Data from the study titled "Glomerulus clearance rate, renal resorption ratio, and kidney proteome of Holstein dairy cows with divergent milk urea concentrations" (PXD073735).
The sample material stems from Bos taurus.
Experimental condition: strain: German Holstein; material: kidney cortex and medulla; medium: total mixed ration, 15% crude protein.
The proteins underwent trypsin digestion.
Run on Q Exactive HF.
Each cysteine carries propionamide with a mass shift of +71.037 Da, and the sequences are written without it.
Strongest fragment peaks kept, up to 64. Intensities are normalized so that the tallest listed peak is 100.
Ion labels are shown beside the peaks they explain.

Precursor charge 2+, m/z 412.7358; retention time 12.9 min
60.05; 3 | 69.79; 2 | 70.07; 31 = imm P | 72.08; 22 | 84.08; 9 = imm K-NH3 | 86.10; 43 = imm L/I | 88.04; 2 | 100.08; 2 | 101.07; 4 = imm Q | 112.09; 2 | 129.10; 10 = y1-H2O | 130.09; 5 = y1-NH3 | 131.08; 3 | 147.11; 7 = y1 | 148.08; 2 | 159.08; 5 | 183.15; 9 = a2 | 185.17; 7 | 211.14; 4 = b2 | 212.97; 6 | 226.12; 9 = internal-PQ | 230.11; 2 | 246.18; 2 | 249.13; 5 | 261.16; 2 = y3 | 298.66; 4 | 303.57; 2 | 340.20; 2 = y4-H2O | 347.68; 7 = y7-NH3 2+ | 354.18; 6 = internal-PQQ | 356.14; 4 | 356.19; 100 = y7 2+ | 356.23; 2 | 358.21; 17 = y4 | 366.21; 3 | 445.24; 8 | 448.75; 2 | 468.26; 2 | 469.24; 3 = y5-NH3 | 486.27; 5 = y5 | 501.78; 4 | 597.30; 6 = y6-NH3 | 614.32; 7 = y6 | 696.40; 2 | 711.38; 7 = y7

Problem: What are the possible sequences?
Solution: LPQQPGGK
Estimated confidence: 99%
Not ruled out: nothing close

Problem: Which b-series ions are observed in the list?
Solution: b2.

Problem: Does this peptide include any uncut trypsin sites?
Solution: Missed sites: 0.

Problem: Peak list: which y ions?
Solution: y1, y3, y4, y5, y6 and y7.

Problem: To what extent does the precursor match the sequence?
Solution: m/z calculated: 412.7349. Resulting error: +2.2 ppm.